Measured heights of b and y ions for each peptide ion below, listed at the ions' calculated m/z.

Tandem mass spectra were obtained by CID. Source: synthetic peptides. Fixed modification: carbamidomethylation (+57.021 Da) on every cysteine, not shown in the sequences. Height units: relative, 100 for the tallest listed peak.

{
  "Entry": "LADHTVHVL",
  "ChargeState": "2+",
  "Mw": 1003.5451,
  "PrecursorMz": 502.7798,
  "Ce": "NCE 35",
  "ms2": [[185.13,1,"b2"],[219.11,1,"b4++"],[231.17,7,"y2"],[300.16,2,"b3"],[319.17,1,"b6++"],[353.21,5,"y6++"],[368.23,5,"y3"],[387.70,54,"b7++"],[410.72,10,"y7++"],[437.21,100,"b4"],[437.23,100,"b8++"],[446.24,39,"y8++"],[467.30,4,"y4"],[538.26,2,"b5"],[568.35,5,"y5"],[637.33,4,"b6"],[705.40,2,"y6"],[774.39,19,"b7"],[820.43,4,"y7"],[873.46,2,"b8"],[891.47,1,"y8"]]
}

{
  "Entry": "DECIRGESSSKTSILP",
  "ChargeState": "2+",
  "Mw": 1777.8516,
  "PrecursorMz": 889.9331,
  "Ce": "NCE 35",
  "ms2": [[342.24,1,"y3"],[405.11,5,"b3"],[416.74,1,"y8++"],[429.27,1,"y4"],[460.26,1,"y9++"],[474.20,1,"b8++"],[517.71,3,"b9++"],[518.19,2,"b4"],[530.32,1,"y5"],[553.29,1,"y11++"],[561.23,1,"b10++"],[625.28,3,"b11++"],[631.34,3,"y12++"],[658.41,2,"y6"],[674.29,21,"b5"],[675.80,12,"b12++"],[687.88,3,"y13++"],[719.32,7,"b13++"],[731.31,4,"b6"],[745.45,3,"y7"],[767.90,9,"y14++"],[775.86,32,"b14++"],[832.40,100,"b15++"],[832.42,100,"y15++"],[832.48,100,"y8"],[860.36,43,"b7"],[919.51,4,"y9"],[947.39,26,"b8"],[1034.42,29,"b9"],[1048.55,1,"y10"],[1105.57,2,"y11"],[1121.45,36,"b10"],[1249.55,11,"b11"],[1261.67,1,"y12"],[1350.60,5,"b12"],[1374.76,1,"y13"],[1437.63,1,"b13"],[1534.79,1,"y14"],[1550.71,3,"b14"],[1663.80,1,"b15"],[1663.83,1,"y15"]]
}

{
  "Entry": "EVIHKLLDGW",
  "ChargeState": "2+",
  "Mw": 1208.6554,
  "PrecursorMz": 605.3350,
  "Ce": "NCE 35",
  "ms2": [[205.10,21,"y1"],[229.12,13,"b2"],[262.12,25,"y2"],[304.18,1,"b5++"],[342.20,5,"b3"],[366.21,1,"y6++"],[377.15,11,"y3"],[417.27,1,"b7++"],[434.74,50,"y7++"],[474.78,14,"b8++"],[479.26,18,"b4"],[490.23,12,"y4"],[491.28,100,"y8++"],[503.29,18,"b9++"],[540.81,12,"y9++"],[603.31,1,"y5"],[607.36,3,"b5"],[720.44,15,"b6"],[731.41,67,"y6"],[833.52,21,"b7"],[868.47,61,"y7"],[948.55,17,"b8"],[981.55,19,"y8"],[1005.57,17,"b9"],[1080.62,1,"y9"]]
}

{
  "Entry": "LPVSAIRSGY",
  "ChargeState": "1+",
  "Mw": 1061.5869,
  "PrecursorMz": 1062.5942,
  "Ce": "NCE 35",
  "ms2": [[310.21,2,"b3"],[326.13,5,"y3"],[397.24,7,"b4"],[468.28,45,"b5"],[482.24,18,"y4"],[581.37,31,"b6"],[595.32,11,"y5"],[666.36,19,"y6"],[737.47,100,"b7"],[753.39,40,"y7"],[824.50,23,"b8"],[852.46,31,"y8"],[881.52,67,"b9"],[949.51,13,"y9"]]
}

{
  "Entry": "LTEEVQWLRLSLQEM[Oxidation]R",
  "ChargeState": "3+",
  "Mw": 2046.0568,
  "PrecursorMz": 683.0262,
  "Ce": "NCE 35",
  "ms2": [[215.14,5,"b2"],[226.10,1,"y3++"],[290.13,1,"y4++"],[322.15,2,"y2"],[344.18,2,"b3"],[346.67,1,"y5++"],[390.19,1,"y6++"],[451.20,4,"y3"],[473.22,4,"b4"],[524.78,10,"y8++"],[572.29,4,"b5"],[578.31,10,"b9++"],[579.26,11,"y4"],[581.32,14,"y9++"],[634.85,9,"b10++"],[674.36,79,"y10++"],[678.37,1,"b11++"],[692.34,7,"y5"],[700.35,4,"b6"],[734.91,3,"b12++"],[738.39,31,"y11++"],[779.37,11,"y6"],[787.93,15,"y12++"],[852.45,19,"y13++"],[863.46,3,"b14++"],[886.43,3,"b7"],[892.46,12,"y7"],[916.97,100,"y14++"],[936.98,6,"b15++"],[967.49,27,"y15++"],[999.51,2,"b8"],[1048.56,1,"y8"],[1155.62,2,"b9"],[1161.64,1,"y9"],[1268.70,1,"b10"],[1355.73,1,"b11"],[1468.82,1,"b12"]]
}